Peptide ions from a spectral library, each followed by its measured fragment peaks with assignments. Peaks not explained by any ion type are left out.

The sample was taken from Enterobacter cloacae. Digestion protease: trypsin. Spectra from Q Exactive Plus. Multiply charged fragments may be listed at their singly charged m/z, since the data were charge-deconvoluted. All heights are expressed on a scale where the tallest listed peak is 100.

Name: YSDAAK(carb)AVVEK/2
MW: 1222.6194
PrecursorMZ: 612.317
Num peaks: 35
102.06 3 imm. E
129.10 16 y1-18
130.09 7 y1-17
136.08 100 imm. Y
143.12 3 internal AV-28
147.11 17 y1
159.08 4 internal DA-28
171.11 2 internal AV
187.07 3 internal DA
203.07 2 internal SD
223.11 32 a2
229.12 1 internal VE
233.09 4 b2-18
251.10 16 b2
258.14 8 y2-18
274.10 6 internal SDA
276.16 8 y2
345.14 3 internal SDAA
348.12 8 b3-18
366.13 14 b3
375.23 11 y3
437.17 3 b4
474.29 6 y4
508.20 1 b5
545.33 19 y5
699.40 4 y6-17
716.43 5 y6
770.44 7 y7-17
787.47 6 y7
841.48 4 y8-17
858.49 5 y8
956.51 14 y9-17
973.52 5 y9
1043.53 8 y10-17
1060.55 4 y10
Estimated probability: 0.90

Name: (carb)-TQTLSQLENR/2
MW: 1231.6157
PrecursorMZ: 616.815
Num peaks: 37
86.10 53 imm. L/I
87.06 3 imm. N
101.07 18 imm. Q
102.06 5 imm. E
145.06 4 b1
158.09 7 y1-17
175.12 22 y1
187.15 5 internal TL-28
197.13 4 internal TL-18
201.12 3 internal LS
202.12 2 internal QT-28
212.10 15 internal QT-18
215.14 4 internal TL
216.10 4 internal SQ
230.11 16 internal QT
242.15 3 internal QL
255.11 16 b2-18
273.12 6 b2
289.16 16 y2
346.17 4 a3
356.16 34 b3-18
374.17 16 b3
418.21 14 y3
469.24 15 b4-18
471.75 4 y8-18^2+
531.29 13 y4
535.79 8 y9-18^2+
536.28 4 y9-17^2+
641.34 3 y5-18
642.32 4 y5-17
659.35 14 y5
729.35 4 y6-17
746.38 100 y6
859.47 37 y7
942.50 5 y8-18
960.51 44 y8
1071.54 3 y9-17
Estimated probability: 0.90